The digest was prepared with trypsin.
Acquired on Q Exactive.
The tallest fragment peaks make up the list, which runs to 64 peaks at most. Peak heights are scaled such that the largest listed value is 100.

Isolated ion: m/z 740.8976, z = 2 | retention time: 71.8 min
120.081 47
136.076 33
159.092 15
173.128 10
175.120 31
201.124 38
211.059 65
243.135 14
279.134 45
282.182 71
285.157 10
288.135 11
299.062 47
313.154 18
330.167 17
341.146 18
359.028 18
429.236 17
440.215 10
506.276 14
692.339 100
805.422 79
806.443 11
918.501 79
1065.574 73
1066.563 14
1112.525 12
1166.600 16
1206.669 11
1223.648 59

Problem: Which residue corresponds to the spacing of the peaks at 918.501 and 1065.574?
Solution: The two peaks differ by 147.073; this matches phenylalanine (F), residue mass 147.068.

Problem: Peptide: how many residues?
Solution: It contains 14 residues.

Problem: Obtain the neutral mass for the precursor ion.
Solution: 1479.781 Da, obtained as 2 × (m/z − 1.00728).

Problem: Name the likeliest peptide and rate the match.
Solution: SGIGTFLIGESLMR
Probability: 0.99

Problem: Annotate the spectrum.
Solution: 692.339 [y6] | 805.422 [y7] | 918.501 [y8] | 1065.574 [y9] | 1223.648 [y11] | 120.081 [immonium F] | 201.124 [internal SL] | 175.120 [y1] | 330.167 [internal ESL] | 506.276 [y4] | 173.128 [internal SL-CO]

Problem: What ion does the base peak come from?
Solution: m/z 692.339 = y6; the last 6 residues (GESLMR), charge 1+.

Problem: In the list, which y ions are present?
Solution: y1, y4, y6, y7, y8, y9 and y11.

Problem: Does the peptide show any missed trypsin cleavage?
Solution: No missed cleavages.

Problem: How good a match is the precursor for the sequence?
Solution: The theoretical value, m/z 740.8951, yields a relative error of +3.4 ppm.